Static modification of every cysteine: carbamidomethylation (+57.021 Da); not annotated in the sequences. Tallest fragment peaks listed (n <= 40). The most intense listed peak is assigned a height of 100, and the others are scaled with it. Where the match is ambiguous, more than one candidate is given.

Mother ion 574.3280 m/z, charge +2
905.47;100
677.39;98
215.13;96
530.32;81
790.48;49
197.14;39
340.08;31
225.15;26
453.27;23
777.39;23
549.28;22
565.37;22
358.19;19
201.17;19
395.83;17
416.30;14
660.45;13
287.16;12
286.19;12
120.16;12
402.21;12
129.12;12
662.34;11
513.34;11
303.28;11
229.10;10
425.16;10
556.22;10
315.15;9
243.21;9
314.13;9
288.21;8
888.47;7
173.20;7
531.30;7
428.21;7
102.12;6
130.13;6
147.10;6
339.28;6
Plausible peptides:
  LEDFIKNLR, probability 90%
  LEDIFKNLR, probability 5%
The peaks leave doubt about the order of one residue pair.
PTMs: none; Elemental formula: C52H86N14O15; Calculated mass: 1146.6397 Da; Share of listed intensity explained: 59%; Residues the ladder does not order: L1-E2, F4-I5, L8-R9
Assigned peaks (best match):
905.47;100 [y7]
677.39;98 [unassigned]
215.13;96 [a2]
530.32;81 [y4]
790.48;49 [y6]
197.14;39 [unassigned]
340.08;31 [b3-H2O]
225.15;26 [b2-H2O]
453.27;23 [y7^2+]
777.39;23 [unassigned]
549.28;22 [unassigned]
565.37;22 [parent-H2O^2+]
358.19;19 [b3]
201.17;19 [unassigned]
395.83;17 [y6^2+]
416.30;14 [unassigned]
660.45;13 [unassigned]
287.16;12 [unassigned]
286.19;12 [unassigned]
120.16;12 [imm. F]
402.21;12 [y3]
129.12;12 [unassigned]
662.34;11 [unassigned]
513.34;11 [y4-NH3]
303.28;11 [unassigned]
229.10;10 [unassigned]
425.16;10 [unassigned]
556.22;10 [unassigned]
315.15;9 [unassigned]
243.21;9 [b2]
314.13;9 [unassigned]
288.21;8 [y2]
888.47;7 [y7-NH3]
173.20;7 [unassigned]
531.30;7 [y4 isotope]
428.21;7 [unassigned]
102.12;6 [unassigned]
130.13;6 [unassigned]
147.10;6 [unassigned]
339.28;6 [unassigned]

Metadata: Digestion protease: trypsin. Data acquired on Orbitrap Fusion Lumos. Fragment tolerance: 0.5 m/z.